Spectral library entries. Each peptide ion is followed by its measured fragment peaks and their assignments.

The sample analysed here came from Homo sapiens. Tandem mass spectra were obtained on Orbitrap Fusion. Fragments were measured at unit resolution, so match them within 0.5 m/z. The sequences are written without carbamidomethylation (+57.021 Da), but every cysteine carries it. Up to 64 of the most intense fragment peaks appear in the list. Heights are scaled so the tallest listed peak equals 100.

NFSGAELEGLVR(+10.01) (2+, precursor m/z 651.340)
120.1 (45) (imm F)
130.1 (14)
136.1 (29)
137.1 (7)
141.1 (13)
159.1 (7)
173.1 (7)
175.1 (13)
185.2 (21) (y1)
187.1 (8)
201.1 (7)
213.1 (5)
216.1 (6)
217.1 (24)
223.1 (10)
233.1 (8)
234.1 (75) (a2)
235.1 (12)
245.1 (14) (b2-17)
251.1 (9)
261.0 (9)
262.1 (26) (b2)
263.1 (5)
266.1 (6) (y2-18)
272.2 (7)
284.1 (9) (y2)
300.2 (8)
314.1 (6)
315.1 (5)
331.1 (8) (b3-18)
332.1 (5)
345.1 (4)
346.2 (9)
349.2 (6) (b3)
415.2 (7)
424.1 (9)
454.3 (26) (y4)
578.3 (9) (a6)
583.3 (13) (y5)
584.3 (5) (y5 M+1)
696.4 (25) (y6)
697.4 (8) (y6 M+1)
707.3 (5)
807.4 (5) (y7-18)
825.5 (22) (y7)
826.4 (8) (y7 M+1)
838.3 (10)
896.4 (12) (y8)
897.5 (7) (y8 M+1)
931.3 (5)
937.4 (8)
938.4 (4)
953.5 (50) (y9)
954.5 (25) (y9 M+1)
1002.3 (24)
1003.4 (12)
1022.5 (6) (y10-18)
1039.7 (6)
1040.5 (100) (y10)
1041.5 (55) (y10 M+1)
1050.5 (5)
1188.4 (5)
1197.6 (12)
1198.6 (9)
Certainty: almost certain, 99%